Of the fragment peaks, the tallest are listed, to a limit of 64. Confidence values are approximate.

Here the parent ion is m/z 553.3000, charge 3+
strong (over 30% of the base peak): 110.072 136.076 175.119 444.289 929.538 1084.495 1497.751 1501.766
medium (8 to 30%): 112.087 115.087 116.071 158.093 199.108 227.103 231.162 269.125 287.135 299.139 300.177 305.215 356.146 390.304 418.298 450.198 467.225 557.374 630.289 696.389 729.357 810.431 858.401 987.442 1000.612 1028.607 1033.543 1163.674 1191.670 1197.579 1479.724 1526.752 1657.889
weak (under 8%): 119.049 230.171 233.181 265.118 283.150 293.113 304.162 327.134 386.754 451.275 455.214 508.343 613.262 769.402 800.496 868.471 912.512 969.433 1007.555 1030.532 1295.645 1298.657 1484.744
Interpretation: (tmtpro)-RLPEEVYYER
Reliability: 0.99
Mods: a TMTpro tag on the N-terminus | Elemental formula: C69[13C]7H117N17[15N]2O22 | Calculated monoisotopic mass: 1656.8796 Da | Explained intensity: 64% | Backbone bonds with an ion: 9 of 9 | Source protein: Cytochrome b-c1 complex subunit 7 (LOC103067615, A0A9F2NWJ1) | Residues: 50-59 | Taxon: Python bivittatus | Neutral mass: 1656.878 Da
Explained peaks:
* 112.087 = R-NH3 immonium
* 136.076 = Y immonium
* 158.093 = y1-NH3
* 175.119 = y1
* 199.108 = int. PE-CO
* 227.103 = int. PE
* 231.162 = b1^2
* 265.118 = int. YE-CO
* 287.135 = y2-NH3
* 293.113 = int. YE
* 299.139 = int. YY-CO
* 304.162 = y2
* 305.215 = whole tag
* 327.134 = int. YY
* 356.146 = int. PEE
* 450.198 = y3-NH3
* 455.214 = int. PEEV
* 467.225 = y3
* 557.374 = b2-NH3
* 613.262 = y4-NH3
* 630.289 = y4
* 729.357 = y5
* 800.496 = b4
* 858.401 = y6
* 912.512 = b5-NH3
* 929.538 = b5
* 969.433 = y7-H2O
* 987.442 = y7
* 1000.612 = a6
* 1028.607 = b6
* 1084.495 = y8
* 1163.674 = a7
* 1191.670 = b7
* 1197.579 = y9
* 1657.889 = precursor

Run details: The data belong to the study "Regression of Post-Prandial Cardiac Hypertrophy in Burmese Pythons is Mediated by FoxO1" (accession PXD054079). The sample is from Python bivittatus. Protease: trypsin. What were the spectra measured on? Q Exactive HF-X. Fragments with a clear isotope pattern were recalculated as singly charged ions.